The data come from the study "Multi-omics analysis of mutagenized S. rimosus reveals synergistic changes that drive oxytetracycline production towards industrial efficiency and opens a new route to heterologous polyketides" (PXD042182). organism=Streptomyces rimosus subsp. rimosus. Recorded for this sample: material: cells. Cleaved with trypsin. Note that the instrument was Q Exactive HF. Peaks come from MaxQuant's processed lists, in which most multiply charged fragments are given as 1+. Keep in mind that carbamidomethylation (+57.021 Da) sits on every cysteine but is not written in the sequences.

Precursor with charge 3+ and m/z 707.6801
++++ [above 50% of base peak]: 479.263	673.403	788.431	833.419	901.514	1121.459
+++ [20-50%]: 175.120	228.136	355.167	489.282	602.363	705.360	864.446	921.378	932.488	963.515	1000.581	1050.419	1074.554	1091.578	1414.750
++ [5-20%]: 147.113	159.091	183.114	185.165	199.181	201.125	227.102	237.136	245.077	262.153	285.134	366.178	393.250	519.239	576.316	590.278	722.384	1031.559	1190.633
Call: FHAYASEDEAVLDALNLSR
Confidence in the match: confident, 99%
Formula: C93H141N25O32; Calculated mass: 2120.0174 Da; Error: +0.5 ppm; Explained intensity: 49%; Bonds covered: 13 of 18; Stretches of unproven order: F1-H2, A3-Y4, S6-D8, N16-L17
What each peak is:
y1: 175.120
internal-LS-H2O: 183.114
internal-LS: 201.125
internal-LN: 228.136
internal-ED: 245.077
y2: 262.153
b2: 285.134
y4: 489.282
b4: 519.239
b5: 590.278
y5: 602.363
y6: 673.403
y7: 788.431
y8: 901.514
b8: 921.378
y9: 1000.581
b9: 1050.419
b10: 1121.459